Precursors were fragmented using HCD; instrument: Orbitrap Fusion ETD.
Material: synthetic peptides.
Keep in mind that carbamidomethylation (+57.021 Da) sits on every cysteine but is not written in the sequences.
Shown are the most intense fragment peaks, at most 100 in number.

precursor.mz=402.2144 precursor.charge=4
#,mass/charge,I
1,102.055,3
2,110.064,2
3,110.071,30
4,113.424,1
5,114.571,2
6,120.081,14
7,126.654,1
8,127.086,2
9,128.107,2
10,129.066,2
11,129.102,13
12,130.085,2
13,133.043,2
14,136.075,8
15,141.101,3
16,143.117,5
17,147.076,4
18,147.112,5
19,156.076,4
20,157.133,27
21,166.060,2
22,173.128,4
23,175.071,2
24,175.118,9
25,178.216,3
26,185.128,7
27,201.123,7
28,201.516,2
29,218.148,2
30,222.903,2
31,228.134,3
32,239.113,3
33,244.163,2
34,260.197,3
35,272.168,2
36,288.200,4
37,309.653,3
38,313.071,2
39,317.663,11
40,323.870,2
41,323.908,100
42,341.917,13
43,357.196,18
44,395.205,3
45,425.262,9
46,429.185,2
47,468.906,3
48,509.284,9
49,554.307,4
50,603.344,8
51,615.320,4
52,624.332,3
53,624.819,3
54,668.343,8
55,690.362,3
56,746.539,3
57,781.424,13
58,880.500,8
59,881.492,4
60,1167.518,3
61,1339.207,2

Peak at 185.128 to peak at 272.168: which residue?
The distance between the peaks is 87.040, which fits the residue mass of serine (S), 87.032.

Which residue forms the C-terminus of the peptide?
Arginine, written R.

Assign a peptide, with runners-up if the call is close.
ALSSETHVNLEHLR (confidence 99%)

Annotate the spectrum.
{"imm. E": 102.055, "imm. H": 110.071, "a2": 157.133, "y1": 175.118, "b2": 185.128, "a3": 244.163, "b3": 272.168, "y2": 288.200, "y3": 425.262, "y8^2": 509.284, "y4": 554.307, "y10-H2O^2": 615.320, "y10^2": 624.332, "y6": 781.424, "y7": 880.500, "y7 iso1": 881.492}

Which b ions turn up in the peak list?
b2 and b3.

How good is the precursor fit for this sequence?
theoretical_mz=402.2140; error=+0.9 ppm.